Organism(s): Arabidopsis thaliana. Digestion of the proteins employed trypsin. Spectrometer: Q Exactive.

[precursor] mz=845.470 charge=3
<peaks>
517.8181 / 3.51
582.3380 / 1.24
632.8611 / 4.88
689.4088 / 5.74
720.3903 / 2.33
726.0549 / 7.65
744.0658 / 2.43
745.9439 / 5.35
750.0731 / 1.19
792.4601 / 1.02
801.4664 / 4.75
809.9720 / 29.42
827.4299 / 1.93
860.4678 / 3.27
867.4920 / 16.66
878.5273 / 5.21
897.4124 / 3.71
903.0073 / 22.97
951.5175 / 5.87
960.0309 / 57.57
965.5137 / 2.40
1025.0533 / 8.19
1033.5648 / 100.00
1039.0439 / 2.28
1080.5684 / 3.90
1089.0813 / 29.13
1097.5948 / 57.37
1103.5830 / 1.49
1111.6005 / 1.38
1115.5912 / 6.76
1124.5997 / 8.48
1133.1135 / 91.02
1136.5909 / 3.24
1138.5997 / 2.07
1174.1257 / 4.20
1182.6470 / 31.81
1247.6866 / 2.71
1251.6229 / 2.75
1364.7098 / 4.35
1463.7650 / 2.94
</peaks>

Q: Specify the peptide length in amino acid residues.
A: 23 residues.

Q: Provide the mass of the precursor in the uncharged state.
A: Result 2533.388 Da; calc: (m/z − 1.00728) × 3.

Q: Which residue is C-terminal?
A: R, that is, arginine.

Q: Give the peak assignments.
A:
m/z 878.5273: y8
m/z 517.8181: y9^2
m/z 582.3380: y10^2
m/z 632.8611: y11^2
m/z 689.4088: y12^2
m/z 745.9439: y13^2
m/z 809.9720: y14^2
m/z 867.4920: y15^2
m/z 903.0073: y16^2
m/z 960.0309: y17^2
m/z 1033.5648: y18^2
m/z 1097.5948: y19^2
m/z 1133.1135: y20^2
m/z 1182.6470: y21^2
m/z 1039.0439: b19^2
m/z 1247.6866: y11-NH3
m/z 801.4664: y14-NH3^2
m/z 951.5175: y17-NH3^2
m/z 1025.0533: y18-NH3^2
m/z 1089.0813: y19-NH3^2
m/z 1124.5997: y20-NH3^2
m/z 1174.1257: y21-NH3^2

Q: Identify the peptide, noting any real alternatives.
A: AVVAQFNADQLLTERPHVSALVR, probability 99%

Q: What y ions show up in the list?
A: y8, y9, y10, y11, y12, y13, y14, y15, y16, y17, y18, y19, y20 and y21.

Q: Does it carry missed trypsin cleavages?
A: Missed cleavages: none.

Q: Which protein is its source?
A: Prohibitin-3, mitochondrial (PHB3, O04331), residues 134 to 156.